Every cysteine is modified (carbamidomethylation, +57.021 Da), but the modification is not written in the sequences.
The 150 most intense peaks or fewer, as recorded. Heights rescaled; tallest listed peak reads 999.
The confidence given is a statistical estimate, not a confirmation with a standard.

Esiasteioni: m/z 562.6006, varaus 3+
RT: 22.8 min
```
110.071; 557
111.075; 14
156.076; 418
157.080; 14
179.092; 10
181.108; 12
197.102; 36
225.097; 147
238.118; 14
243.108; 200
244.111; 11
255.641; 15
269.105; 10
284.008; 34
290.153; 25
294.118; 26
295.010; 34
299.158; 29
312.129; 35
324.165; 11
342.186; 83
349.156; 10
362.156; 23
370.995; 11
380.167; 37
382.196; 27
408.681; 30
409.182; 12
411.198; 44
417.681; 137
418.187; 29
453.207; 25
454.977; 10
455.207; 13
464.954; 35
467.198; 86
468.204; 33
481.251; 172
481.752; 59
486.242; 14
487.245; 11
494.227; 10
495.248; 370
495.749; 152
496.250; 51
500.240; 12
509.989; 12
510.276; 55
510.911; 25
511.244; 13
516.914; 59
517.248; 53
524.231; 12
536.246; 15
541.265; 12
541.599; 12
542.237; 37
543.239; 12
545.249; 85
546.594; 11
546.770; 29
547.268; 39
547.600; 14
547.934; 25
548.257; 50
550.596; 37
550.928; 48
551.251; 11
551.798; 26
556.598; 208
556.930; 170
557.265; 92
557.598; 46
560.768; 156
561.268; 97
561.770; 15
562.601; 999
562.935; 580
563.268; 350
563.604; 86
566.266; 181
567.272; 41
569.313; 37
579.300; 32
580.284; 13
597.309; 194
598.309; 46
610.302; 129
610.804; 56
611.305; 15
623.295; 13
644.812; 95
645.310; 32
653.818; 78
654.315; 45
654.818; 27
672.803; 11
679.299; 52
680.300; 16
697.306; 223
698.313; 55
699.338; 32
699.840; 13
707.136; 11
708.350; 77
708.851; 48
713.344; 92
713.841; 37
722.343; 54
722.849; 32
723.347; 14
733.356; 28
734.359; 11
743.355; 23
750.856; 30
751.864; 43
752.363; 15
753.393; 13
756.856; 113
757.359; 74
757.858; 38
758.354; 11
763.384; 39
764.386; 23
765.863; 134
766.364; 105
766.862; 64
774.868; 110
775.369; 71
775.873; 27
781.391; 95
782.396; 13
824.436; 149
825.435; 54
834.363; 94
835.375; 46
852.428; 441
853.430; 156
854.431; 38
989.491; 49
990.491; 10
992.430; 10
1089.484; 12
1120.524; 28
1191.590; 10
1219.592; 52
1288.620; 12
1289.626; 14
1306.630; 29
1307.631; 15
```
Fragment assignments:
110.071  imm. H
111.075  imm. H iso1
156.076  y1
157.080  y1 iso1
197.102  b2-NH3
225.097  y2-H2O
243.108  y2
244.111  y2 iso1
255.641  b5 2+
269.105  int HM
290.153  b6-H2O 2+
294.118  int SHS-H2O
299.158  b6 2+
312.129  int SHS
324.165  int VSH
342.186  b3
349.156  y6 2+
362.156  y3-H2O
380.167  y3
382.196  b8-H2O 2+
408.681  y7-H2O 2+
409.182  y7-H2O 2+ iso1
411.198  int VSHS
417.681  y7 2+
418.187  y7 2+ iso1
453.207  y8 2+
455.207  int HMVS
467.198  y4
468.204  y4 iso1
486.242  b10-H2O 2+
495.248  b10 2+
495.749  b10 2+ iso1
496.250  b10 2+ iso2
510.276  b5
536.246  y10-H2O 2+
545.249  y10 2+
548.257  y5-H2O
556.598  p-H2O 3+
556.930  p-H2O 3+ iso1
557.265  p-H2O 3+ iso2
557.598  p-H2O 3+ iso3
560.768  b11 2+
561.268  b11 2+ iso1
561.770  b11 2+ iso2
562.601  p 3+
562.935  p 3+ iso1
563.268  p 3+ iso2
563.604  p 3+ iso3
566.266  y5
567.272  y5 iso1
569.313  a6
579.300  b6-H2O
580.284  b6-NH3
597.309  b6
598.309  b6 iso1
610.302  b12 2+
610.804  b12 2+ iso1
611.305  b12 2+ iso2
623.295  int PSAHMV
644.812  b13-H2O 2+
645.310  b13-H2O 2+ iso1
653.818  b13 2+
654.315  b13 2+ iso1
654.818  b13 2+ iso2
672.803  y13 2+
679.299  y6-H2O
680.300  y6-H2O iso1
697.306  y6
698.313  y6 iso1
713.344  b14-H2O 2+
713.841  b14-H2O 2+ iso1
722.343  b14 2+
722.849  b14 2+ iso1
723.347  b14 2+ iso2
753.393  a8
756.856  b15-H2O 2+
757.359  b15-H2O 2+ iso1
757.858  b15-H2O 2+ iso2
758.354  b15-H2O 2+ iso3
763.384  b8-H2O
764.386  b8-H2O iso1
765.863  b15 2+
766.364  b15 2+ iso1
766.862  b15 2+ iso2
781.391  b8
782.396  b8 iso1
824.436  a9
825.435  a9 iso1
834.363  y7
852.428  b9
853.430  b9 iso1
854.431  b9 iso2
989.491  b10
990.491  b10 iso1
992.430  y9
1089.484  y10
1120.524  b11
1219.592  b12
1288.620  b13-H2O
1289.626  b13-H2O iso1
1306.630  b13
1307.631  b13 iso1
Proposed peptide: RGQPASPSAHMVSHSH
Est. probability: 99%
PTMs: none | Elemental formula: C69H108N26O22S | Theoretical neutral mass: 1684.7852 Da | Precursor error: -3.1 ppm | Matched intensity: 86% | Backbone bonds with an ion: 12 of 15 | Source protein: Transcription cofactor vestigial-like protein 4 (VGLL4, Q14135) | Protein positions: 269-284 | Residues whose order the peaks leave open: R1-Q3, P4-A5

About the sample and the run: Species sampled: Homo sapiens. MS2 fragmentation method: HCD.